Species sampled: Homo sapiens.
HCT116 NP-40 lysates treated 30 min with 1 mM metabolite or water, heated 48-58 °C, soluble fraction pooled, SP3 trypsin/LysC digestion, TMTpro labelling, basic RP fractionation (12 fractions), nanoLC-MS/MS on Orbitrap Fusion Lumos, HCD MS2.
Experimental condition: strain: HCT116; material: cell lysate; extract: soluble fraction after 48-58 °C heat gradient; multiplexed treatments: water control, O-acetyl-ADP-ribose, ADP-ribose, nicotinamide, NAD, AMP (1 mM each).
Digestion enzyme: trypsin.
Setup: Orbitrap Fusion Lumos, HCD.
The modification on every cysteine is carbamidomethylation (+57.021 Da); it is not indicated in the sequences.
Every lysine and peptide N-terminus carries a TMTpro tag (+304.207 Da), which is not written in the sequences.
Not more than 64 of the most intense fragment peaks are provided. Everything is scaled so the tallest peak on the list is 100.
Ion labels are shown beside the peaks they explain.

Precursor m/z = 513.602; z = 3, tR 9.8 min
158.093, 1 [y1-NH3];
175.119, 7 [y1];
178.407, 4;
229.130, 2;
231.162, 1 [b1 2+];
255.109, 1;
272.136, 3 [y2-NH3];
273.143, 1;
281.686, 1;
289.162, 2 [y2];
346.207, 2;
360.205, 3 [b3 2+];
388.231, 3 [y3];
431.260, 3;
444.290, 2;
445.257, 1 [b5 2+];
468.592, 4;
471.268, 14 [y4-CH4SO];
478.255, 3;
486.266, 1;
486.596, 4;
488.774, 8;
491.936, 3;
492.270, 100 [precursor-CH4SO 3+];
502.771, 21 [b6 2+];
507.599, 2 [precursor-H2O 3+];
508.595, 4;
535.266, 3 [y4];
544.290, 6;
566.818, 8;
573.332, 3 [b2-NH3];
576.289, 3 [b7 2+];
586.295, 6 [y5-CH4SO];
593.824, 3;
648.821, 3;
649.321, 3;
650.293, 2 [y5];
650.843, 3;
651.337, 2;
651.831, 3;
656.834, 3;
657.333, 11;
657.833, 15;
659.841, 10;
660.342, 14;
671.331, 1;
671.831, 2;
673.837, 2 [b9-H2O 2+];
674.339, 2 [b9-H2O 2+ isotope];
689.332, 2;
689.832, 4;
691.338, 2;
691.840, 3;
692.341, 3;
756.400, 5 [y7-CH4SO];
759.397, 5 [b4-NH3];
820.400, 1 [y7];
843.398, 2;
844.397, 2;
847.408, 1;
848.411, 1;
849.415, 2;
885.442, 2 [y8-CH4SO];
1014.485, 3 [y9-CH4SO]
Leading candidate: REEGLDM[+15.9949]VNR
How sure: near certain, 99%
Mods: oxidation on M7
Chemical formula: C56[13C]7H108N18[15N]2O22S
Calculated mass: 1537.7843 Da
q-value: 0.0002
Order not shown by the fragments: G4-L5